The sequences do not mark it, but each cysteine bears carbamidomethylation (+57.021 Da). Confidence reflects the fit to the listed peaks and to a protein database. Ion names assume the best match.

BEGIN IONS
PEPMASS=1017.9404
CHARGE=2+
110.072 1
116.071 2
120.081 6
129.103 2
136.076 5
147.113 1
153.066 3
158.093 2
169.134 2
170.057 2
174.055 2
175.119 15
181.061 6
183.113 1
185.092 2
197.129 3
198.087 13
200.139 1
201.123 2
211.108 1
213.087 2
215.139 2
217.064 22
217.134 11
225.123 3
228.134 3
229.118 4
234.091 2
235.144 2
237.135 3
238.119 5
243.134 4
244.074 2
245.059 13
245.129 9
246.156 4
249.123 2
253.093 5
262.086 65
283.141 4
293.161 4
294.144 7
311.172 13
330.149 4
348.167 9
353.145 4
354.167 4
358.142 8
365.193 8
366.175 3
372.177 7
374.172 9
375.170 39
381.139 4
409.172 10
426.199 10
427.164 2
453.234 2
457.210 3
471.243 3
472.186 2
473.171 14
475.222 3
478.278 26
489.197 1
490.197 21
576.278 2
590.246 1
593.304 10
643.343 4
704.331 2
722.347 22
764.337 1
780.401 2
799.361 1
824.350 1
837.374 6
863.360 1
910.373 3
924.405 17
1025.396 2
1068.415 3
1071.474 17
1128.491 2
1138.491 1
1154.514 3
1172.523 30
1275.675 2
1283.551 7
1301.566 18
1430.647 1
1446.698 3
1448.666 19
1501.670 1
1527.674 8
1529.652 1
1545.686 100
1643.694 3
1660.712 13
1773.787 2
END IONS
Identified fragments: 120.081: immonium F | 158.093: y(1)-17 | 175.119: y(1) | 185.092: int DP-28 | 198.087: b(2)-64 | 200.139: int NL-28 | 201.123: int LD-28 | 213.087: int DP | 217.134: int PF-28 | 228.134: int NL | 229.118: int LD | 234.091: a(2) | 244.074: b(2)-18 | 245.059: b(2)-17 | 245.129: int PF | 249.123: int TF | 262.086: b(2) | 311.172: b(3)-64 | 348.167: y(2)-17 | 358.142: b(3)-17 | 365.193: y(2) | 374.172: int PFE | 375.170: b(3) | 426.199: b(4)-64 | 472.186: b(4)-18 | 473.171: b(4)-17 | 475.222: int PFET | 478.278: y(3) | 489.197: int DPFE | 490.197: b(4) | 576.278: y(4)-17 | 593.304: y(4) | 704.331: y(5)-18 | 722.347: y(5) | 764.337: y(12)-18^2 | 799.361: b(7)-64 | 837.374: y(6) | 863.360: b(7) | 924.405: y(7) | 1071.474: y(8) | 1154.514: y(9)-18 | 1172.523: y(9) | 1283.551: y(10)-18 | 1301.566: y(10) | 1527.674: y(12)-18 | 1545.686: y(12) | 1643.694: y(13)-17 | 1660.712: y(13) | 1773.787: y(14)
Candidate: M[Oxidation]NLDPFETFSDEDIW[Trp->Kynurenin]R
Posterior probability: 90%
Formula: C89H127N21O32S
Calculated mass: 2033.8677 Da
Intensity explained: 75%
Backbone bonds with an ion: 13 of 15

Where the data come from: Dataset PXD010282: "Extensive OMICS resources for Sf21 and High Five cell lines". Organisms in this study: Spodoptera frugiperda and Trichoplusia ni. Sample details: strain: Sf21; material: cells; extract: tryptic peptides, high pH reversed-phase prefractionated; method: MaxQuant Andromeda peak list, HCD FTMS. Enzyme used for proteolysis: trypsin. Where isotope peaks gave a fragment's charge, it was converted to its singly charged m/z.